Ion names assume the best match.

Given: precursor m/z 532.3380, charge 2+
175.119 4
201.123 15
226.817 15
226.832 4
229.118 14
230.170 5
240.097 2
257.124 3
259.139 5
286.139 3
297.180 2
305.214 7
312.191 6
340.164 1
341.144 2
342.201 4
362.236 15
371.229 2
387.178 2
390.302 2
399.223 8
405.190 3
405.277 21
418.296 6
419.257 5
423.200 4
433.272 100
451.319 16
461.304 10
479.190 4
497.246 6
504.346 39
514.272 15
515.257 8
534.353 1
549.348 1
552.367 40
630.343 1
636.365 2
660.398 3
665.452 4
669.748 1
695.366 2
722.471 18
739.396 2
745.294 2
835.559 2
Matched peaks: 451.319: y1 +K(tmtpro), 552.367: y2 +T, 665.452: y3 +I, 722.471: y4 +G, 835.559: y5 +L, 229.118: b2 +DL, 342.201: b3 +L, 399.223: b4 +G, 534.353: y2-18, 201.123: a2, 371.229: a4, 305.214: whole tag
Interpretation: DLLGITK(tmtpro)
ID confidence: confident
Mods: a TMTpro tag on K7 | Formula: C42[13C]7H87N9[15N]2O14 | Explained intensity: 30% | Cleavages seen: 5 of 6

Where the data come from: The peptides come from proteins digested with trypsin. Recorded on Orbitrap Fusion Lumos.